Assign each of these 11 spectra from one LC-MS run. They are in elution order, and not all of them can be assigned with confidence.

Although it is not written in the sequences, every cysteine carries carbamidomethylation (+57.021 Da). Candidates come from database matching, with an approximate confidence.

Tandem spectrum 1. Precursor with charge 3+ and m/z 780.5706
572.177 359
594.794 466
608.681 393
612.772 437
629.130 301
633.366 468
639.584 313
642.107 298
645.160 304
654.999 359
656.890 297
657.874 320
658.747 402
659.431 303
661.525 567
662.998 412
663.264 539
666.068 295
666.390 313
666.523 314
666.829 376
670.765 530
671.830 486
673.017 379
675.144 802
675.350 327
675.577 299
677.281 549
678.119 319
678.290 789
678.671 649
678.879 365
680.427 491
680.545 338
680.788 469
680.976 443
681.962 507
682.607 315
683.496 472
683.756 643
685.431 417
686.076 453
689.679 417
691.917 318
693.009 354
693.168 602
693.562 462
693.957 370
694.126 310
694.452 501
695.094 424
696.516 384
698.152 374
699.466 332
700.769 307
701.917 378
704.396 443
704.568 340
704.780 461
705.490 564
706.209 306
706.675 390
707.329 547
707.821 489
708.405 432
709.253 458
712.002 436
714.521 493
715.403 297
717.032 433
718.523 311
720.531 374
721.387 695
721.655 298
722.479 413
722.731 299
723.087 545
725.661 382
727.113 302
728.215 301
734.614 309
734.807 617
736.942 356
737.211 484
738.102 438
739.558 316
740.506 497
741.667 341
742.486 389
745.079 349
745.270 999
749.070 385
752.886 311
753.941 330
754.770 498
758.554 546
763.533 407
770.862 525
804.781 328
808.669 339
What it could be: unassigned

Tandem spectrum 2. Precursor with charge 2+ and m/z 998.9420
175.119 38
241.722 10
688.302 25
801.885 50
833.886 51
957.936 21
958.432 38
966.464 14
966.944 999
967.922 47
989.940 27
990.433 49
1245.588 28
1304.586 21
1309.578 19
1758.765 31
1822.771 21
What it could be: {"SQDNSRPVQYEQAGM(ox)DR": "90%"}
Explained peaks: [(175.119, "y1"), (688.302, "b6"), (801.885, "y14-CH4SO++"), (833.886, "y14++"), (966.944, "parent-CH4SO++"), (989.940, "parent-H2O++"), (990.433, "parent-NH3++"), (1245.588, "y11-CH4SO"), (1304.586, "b11"), (1309.578, "y11"), (1758.765, "b16-CH4SO"), (1822.771, "b16")]

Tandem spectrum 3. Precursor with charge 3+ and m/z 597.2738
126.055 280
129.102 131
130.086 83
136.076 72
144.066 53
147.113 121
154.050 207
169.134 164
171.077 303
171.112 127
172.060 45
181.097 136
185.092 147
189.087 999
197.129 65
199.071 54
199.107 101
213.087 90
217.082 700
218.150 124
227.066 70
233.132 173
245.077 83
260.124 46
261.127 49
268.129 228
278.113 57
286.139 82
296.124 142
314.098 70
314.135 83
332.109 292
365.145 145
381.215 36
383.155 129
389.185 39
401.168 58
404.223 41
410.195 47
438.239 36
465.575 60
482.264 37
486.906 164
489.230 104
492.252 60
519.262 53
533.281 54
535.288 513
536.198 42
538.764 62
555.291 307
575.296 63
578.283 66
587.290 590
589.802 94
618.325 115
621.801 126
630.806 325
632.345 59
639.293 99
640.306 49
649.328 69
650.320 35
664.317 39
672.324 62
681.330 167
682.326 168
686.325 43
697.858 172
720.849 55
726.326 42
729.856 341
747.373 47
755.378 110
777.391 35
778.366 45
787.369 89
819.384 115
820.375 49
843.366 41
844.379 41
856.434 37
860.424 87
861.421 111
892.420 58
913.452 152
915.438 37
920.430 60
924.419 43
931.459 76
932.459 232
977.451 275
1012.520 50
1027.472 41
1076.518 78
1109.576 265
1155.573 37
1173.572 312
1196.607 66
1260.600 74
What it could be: {"SEDPTSPVGTHM(ox)PGYAK": "99%"}
Explained peaks: [(129.102, "y1-H2O"), (130.086, "y1-NH3"), (136.076, "imm Y"), (147.113, "y1"), (169.134, "internal-PV-CO"), (171.112, "internal-PT-CO"), (181.097, "internal-PT-H2O"), (185.092, "internal-SP"), (189.087, "a2"), (197.129, "internal-PV"), (199.071, "b2-H2O"), (199.107, "internal-PT"), (213.087, "internal-DP"), (217.082, "b2"), (218.150, "y2"), (227.066, "internal-ED-H2O"), (245.077, "internal-ED"), (268.129, "internal-PTS-H2O"), (286.139, "internal-PTS"), (296.124, "internal-DPT-H2O"), (314.098, "b3-H2O"), (314.135, "internal-DPT"), (332.109, "b3"), (381.215, "y3"), (389.185, "internal-PGYA"), (401.168, "internal-DPTS"), (410.195, "y7++"), (438.239, "y4"), (482.264, "internal-PTSPV"), (486.906, "y14+++"), (489.230, "y9++"), (535.288, "y5"), (538.764, "y10++"), (555.291, "y11-CH4SO++"), (578.283, "y11-H2O++"), (587.290, "y11++"), (618.325, "y6-CH4SO"), (621.801, "y12-H2O++"), (630.806, "y12++"), (639.293, "internal-PVGTHM(ox)"), (649.328, "y13-CH4SO++"), (672.324, "y13-H2O++"), (681.330, "y13++"), (682.326, "y6"), (697.858, "y14-CH4SO++"), (720.849, "y14-H2O++"), (729.856, "y14++"), (778.366, "y15-H2O++"), (787.369, "y15++"), (819.384, "y7"), (856.434, "y8-CH4SO"), (913.452, "y9-CH4SO"), (920.430, "y8"), (977.451, "y9"), (1012.520, "y10-CH4SO"), (1076.518, "y10"), (1109.576, "y11-CH4SO"), (1155.573, "y11-H2O"), (1173.572, "y11"), (1196.607, "y12-CH4SO"), (1260.600, "y12")]

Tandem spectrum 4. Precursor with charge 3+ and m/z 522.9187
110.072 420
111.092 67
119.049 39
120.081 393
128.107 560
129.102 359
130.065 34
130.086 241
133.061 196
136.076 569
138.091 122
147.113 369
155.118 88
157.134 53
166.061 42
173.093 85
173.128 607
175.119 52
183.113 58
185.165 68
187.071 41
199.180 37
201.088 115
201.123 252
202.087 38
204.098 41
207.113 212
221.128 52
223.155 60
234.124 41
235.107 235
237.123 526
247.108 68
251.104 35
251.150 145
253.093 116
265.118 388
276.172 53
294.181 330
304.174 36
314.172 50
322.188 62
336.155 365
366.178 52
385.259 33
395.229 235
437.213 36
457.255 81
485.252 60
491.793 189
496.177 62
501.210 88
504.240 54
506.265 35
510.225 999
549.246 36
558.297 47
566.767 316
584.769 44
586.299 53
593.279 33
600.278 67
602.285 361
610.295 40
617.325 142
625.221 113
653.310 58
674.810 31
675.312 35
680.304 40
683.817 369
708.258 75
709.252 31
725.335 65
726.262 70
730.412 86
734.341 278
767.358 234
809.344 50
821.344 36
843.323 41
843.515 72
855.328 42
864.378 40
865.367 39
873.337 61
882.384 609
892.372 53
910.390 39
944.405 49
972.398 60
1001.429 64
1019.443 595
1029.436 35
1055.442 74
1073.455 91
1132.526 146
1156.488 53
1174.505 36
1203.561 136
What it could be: {"VTYALHDNEETFK": "99%"}
Explained peaks: [(110.072, "imm H"), (120.081, "imm F"), (129.102, "y1-H2O"), (130.086, "y1-NH3"), (136.076, "imm Y"), (147.113, "y1"), (173.128, "a2"), (183.113, "b2-H2O"), (201.123, "b2"), (207.113, "internal-YA-CO"), (223.155, "internal-LH-CO"), (235.107, "internal-YA"), (237.123, "internal-TY-CO"), (247.108, "internal-TY-H2O"), (251.150, "internal-LH"), (253.093, "internal-HD"), (265.118, "internal-TY"), (276.172, "y2-H2O"), (294.181, "y2"), (322.188, "internal-ALH"), (336.155, "internal-TYA"), (366.178, "internal-LHD"), (395.229, "y3"), (437.213, "internal-ALHD"), (485.252, "internal-YALH"), (496.177, "internal-HDNE"), (506.265, "y4-H2O"), (510.225, "y8++"), (566.767, "y9++"), (593.279, "y10-H2O++"), (602.285, "y10++"), (653.310, "y5"), (674.810, "y11-H2O++"), (675.312, "y11-H2O++ M+1"), (683.817, "y11++"), (725.335, "y12-H2O++"), (734.341, "y12++"), (767.358, "y6"), (864.378, "y7-H2O"), (882.384, "y7"), (1001.429, "y8-H2O"), (1019.443, "y8"), (1132.526, "y9"), (1203.561, "y10")]
Probable co-eluting peptide: AELILNGGEK (2+, m/z 522.29): b2 201.088, b3 314.172, y5 504.240, y6 617.325, y7 730.412

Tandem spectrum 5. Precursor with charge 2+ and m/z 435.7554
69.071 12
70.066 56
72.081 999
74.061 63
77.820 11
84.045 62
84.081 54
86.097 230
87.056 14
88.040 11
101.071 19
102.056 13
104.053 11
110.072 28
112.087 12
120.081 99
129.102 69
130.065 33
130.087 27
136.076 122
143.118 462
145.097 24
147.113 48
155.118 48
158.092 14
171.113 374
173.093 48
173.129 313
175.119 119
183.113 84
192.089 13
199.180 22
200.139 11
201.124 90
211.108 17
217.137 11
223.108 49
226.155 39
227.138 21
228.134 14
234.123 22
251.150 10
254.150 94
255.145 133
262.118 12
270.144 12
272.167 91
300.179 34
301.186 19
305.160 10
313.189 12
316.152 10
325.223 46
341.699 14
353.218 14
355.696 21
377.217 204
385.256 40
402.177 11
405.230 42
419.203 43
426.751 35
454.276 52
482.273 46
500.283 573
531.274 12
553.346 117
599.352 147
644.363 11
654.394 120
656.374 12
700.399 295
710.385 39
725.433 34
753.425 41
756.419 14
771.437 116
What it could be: no peptide assigned

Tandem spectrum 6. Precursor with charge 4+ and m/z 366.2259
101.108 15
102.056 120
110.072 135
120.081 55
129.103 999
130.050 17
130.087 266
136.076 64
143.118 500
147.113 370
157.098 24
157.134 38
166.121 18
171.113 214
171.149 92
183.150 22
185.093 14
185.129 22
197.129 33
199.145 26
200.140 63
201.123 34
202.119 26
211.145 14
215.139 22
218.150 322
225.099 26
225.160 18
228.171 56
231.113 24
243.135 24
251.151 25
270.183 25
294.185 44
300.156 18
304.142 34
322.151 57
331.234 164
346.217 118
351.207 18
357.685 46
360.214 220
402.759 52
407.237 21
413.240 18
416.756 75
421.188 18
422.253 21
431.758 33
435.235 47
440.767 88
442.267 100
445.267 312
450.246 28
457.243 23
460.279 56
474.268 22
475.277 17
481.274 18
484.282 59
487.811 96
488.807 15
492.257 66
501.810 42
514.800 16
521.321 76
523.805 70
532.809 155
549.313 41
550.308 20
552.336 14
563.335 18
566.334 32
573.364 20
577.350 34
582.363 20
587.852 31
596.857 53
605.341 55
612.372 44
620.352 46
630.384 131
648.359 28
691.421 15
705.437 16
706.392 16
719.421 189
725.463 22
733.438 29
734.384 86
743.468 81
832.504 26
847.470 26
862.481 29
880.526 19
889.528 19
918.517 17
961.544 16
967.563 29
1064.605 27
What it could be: {"AVVKPSHLGLELAK": "99%"}
Explained peaks: [(101.108, "imm K"), (102.056, "imm E"), (110.072, "imm H"), (129.103, "y1-H2O"), (130.087, "y1-NH3"), (143.118, "a2"), (147.113, "y1"), (157.098, "internal-PS-CO"), (157.134, "internal-LA-CO"), (166.121, "y3++"), (171.113, "b2"), (171.149, "internal-VV-CO"), (185.093, "internal-PS"), (185.129, "internal-LA"), (199.145, "internal-VV"), (200.140, "y2-H2O"), (201.123, "y2-NH3"), (215.139, "internal-LE-CO"), (218.150, "y2"), (225.099, "internal-SH"), (228.171, "internal-VK"), (243.135, "internal-LE"), (251.151, "internal-HL"), (270.183, "b3"), (300.156, "internal-GLE"), (304.142, "internal-PSH-H2O"), (322.151, "internal-PSH"), (331.234, "y3"), (351.207, "b7-H2O++"), (360.214, "b7++"), (413.240, "internal-LGLE"), (416.756, "b8++"), (431.758, "y8-H2O++"), (435.235, "internal-PSHL"), (440.767, "y8++"), (442.267, "y4-H2O"), (445.267, "b9++"), (450.246, "internal-KPSH"), (460.279, "y4"), (475.277, "y9-H2O++"), (484.282, "y9++"), (492.257, "internal-PSHLG"), (501.810, "b10++"), (523.805, "y10-H2O++"), (532.809, "y10++"), (566.334, "b11++"), (573.364, "y5"), (582.363, "b6"), (587.852, "y11-H2O++"), (596.857, "y11++"), (605.341, "internal-PSHLGL"), (612.372, "y6-H2O"), (630.384, "y6"), (691.421, "a7"), (719.421, "b7"), (725.463, "y7-H2O"), (743.468, "y7"), (832.504, "b8"), (880.526, "y8"), (889.528, "b9"), (967.563, "y9"), (1064.605, "y10")]

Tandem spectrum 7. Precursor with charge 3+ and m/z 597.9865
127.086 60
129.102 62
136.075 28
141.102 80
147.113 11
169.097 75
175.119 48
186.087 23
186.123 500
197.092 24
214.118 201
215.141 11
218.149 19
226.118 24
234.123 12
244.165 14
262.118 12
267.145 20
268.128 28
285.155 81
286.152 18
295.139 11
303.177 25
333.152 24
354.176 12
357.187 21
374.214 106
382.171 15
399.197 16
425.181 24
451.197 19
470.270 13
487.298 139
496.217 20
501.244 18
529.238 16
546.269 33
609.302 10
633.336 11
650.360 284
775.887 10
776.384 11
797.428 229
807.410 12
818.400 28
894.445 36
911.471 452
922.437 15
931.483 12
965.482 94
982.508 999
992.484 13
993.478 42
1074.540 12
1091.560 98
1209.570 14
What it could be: {"IKELVDYLNENKDAK": "90%"}
Explained peaks: [(129.102, "y1-H2O"), (136.075, "imm Y"), (147.113, "y1"), (218.149, "y2"), (775.887, "y13++"), (776.384, "y13++ M+1"), (818.400, "y7"), (931.483, "y8"), (1209.570, "y10")]
Probable co-eluting peptide: NVANFYIAQR (2+, m/z 598.31): y1 175.119, b2 214.118, b3 285.155, y2 303.177, y3 374.214, b4 399.197, y4 487.298, b5 546.269, y5 650.360, y6 797.428, y7 911.471, y8 982.508

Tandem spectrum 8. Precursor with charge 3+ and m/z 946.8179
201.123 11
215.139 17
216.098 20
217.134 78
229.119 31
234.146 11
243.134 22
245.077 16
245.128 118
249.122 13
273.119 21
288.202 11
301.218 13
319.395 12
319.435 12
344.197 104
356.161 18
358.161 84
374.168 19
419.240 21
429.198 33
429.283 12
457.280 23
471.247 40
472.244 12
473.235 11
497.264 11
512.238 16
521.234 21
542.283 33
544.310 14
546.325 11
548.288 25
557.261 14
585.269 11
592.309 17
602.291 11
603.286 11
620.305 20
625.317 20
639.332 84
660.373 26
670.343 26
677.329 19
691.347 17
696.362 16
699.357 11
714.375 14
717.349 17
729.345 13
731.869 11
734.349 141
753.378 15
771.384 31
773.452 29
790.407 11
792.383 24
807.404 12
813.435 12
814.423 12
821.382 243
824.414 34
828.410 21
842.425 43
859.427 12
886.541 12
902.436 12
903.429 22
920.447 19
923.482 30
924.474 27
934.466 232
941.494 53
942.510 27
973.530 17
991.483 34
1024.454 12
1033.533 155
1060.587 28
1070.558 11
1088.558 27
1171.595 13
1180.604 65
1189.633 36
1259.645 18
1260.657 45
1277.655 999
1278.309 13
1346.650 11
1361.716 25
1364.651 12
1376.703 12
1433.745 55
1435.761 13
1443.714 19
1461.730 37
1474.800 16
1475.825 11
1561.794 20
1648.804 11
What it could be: {"LDELAQTAVFTSQGVPFVLSGEEMLR at M+1": "90%"}
Explained peaks: [(201.123, "a2"), (215.139, "internal-EL-CO"), (216.098, "internal-SQ"), (217.134, "internal-PF-CO"), (229.119, "b2"), (243.134, "internal-EL"), (245.077, "internal-DE"), (245.128, "internal-PF"), (249.122, "internal-FT"), (273.119, "internal-SQG"), (288.202, "y2"), (344.197, "internal-VPF"), (358.161, "b3"), (374.168, "internal-TSQG"), (419.240, "y3"), (429.198, "internal-DELA"), (457.280, "internal-PFVL"), (471.247, "b4"), (542.283, "b5"), (544.310, "internal-PFVLS"), (548.288, "y4"), (639.332, "y11++"), (670.343, "b6"), (677.329, "y5"), (734.349, "y6"), (753.378, "b7-H2O"), (771.384, "b7"), (821.382, "y7"), (824.414, "b8-H2O"), (842.425, "b8"), (923.482, "b9-H2O"), (924.474, "b9-NH3"), (934.466, "y8"), (941.494, "b9"), (1033.533, "y9"), (1070.558, "b10-H2O"), (1088.558, "b10"), (1171.595, "b11-H2O"), (1180.604, "y10"), (1259.645, "y11-H2O"), (1260.657, "y11-H2O M+1"), (1277.655, "y11"), (1376.703, "y12"), (1433.745, "y13"), (1443.714, "b14-H2O"), (1461.730, "b14"), (1561.794, "y14")]

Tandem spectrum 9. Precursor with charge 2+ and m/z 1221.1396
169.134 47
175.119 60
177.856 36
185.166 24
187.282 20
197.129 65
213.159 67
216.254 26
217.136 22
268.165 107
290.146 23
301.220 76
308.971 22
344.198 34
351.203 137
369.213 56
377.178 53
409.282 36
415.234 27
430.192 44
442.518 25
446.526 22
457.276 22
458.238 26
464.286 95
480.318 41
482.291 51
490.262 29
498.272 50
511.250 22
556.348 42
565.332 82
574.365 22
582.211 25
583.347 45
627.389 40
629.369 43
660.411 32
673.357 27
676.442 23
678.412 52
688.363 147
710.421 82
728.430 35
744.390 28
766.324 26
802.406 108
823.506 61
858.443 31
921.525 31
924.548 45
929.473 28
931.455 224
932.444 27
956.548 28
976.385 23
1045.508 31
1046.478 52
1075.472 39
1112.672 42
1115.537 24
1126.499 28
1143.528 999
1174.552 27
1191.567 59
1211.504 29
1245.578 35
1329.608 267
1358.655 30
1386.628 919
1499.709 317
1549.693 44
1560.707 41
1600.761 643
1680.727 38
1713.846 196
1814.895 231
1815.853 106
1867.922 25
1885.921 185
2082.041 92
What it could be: {"LVFPVATITLGWPDENPTLSDR": "99%"}
Explained peaks: [(169.134, "internal-PV-CO"), (175.119, "y1"), (185.166, "a2"), (197.129, "internal-PV"), (213.159, "b2"), (268.165, "internal-PVA"), (290.146, "y2"), (344.198, "internal-VFP"), (369.213, "internal-PVAT"), (377.178, "y3"), (415.234, "internal-FPVA"), (457.276, "b4"), (458.238, "internal-TLGW"), (490.262, "y4"), (556.348, "b5"), (583.347, "internal-PVATIT"), (627.389, "b6"), (688.363, "y6"), (710.421, "b7-H2O"), (728.430, "b7"), (802.406, "y7"), (823.506, "b8-H2O"), (924.548, "b9-H2O"), (931.455, "y8"), (1046.478, "y9"), (1112.672, "b11"), (1126.499, "y10-NH3"), (1143.528, "y10"), (1329.608, "y11"), (1386.628, "y12"), (1499.709, "y13"), (1600.761, "y14"), (1713.846, "y15"), (1814.895, "y16"), (1867.922, "y17-H2O"), (1885.921, "y17"), (2082.041, "y19")]

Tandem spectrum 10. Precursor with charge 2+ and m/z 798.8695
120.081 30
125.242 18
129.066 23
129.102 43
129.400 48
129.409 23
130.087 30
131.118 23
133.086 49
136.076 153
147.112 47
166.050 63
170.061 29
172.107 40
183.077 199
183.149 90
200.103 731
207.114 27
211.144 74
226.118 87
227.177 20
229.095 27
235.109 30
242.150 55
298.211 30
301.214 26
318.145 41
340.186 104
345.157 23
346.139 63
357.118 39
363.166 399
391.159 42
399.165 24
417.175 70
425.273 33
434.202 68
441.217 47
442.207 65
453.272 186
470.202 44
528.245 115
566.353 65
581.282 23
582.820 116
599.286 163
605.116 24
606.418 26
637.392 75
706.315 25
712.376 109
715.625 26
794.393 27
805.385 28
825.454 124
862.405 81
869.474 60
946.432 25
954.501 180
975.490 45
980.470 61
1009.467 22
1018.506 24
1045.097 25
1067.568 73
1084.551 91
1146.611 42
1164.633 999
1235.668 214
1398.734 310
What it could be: unidentified
Some peaks fit a peptide that may have been co-isolated: AQYAPIELIASYMK (2+, m/z 799.42): y1 147.112, b2 200.103, b3 363.166, b4 434.202, y3 441.217, y4 528.245, y5 599.286, y7 825.454, y8 954.501, y10 1164.633, y11 1235.668, y12 1398.734

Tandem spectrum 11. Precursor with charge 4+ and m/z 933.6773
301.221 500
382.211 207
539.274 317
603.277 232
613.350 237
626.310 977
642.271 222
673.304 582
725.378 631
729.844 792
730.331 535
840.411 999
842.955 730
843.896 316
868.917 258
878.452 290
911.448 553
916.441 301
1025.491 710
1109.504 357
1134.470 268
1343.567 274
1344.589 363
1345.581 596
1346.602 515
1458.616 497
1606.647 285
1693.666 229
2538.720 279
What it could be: {"IGQDGSTTTSWAGTLFLMASTFDGNM(ox)NADVSGTYAK": "60%", "anything else": "40%"}
Explained peaks: [(539.274, "y5"), (626.310, "y6"), (642.271, "b7-NH3"), (725.378, "y7"), (840.411, "y8"), (911.448, "y9"), (1025.491, "y10"), (1343.567, "y13"), (1345.581, "b14-H2O"), (1346.602, "b14-NH3"), (1458.616, "y14")]

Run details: Sample origin: Segatella baroniae B14. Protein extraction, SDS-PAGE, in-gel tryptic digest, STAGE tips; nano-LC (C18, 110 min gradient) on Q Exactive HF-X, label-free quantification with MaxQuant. Sample conditions: strain: B14; material: cells; medium: M2-B. Enzyme: trypsin. Frag. method: HCD.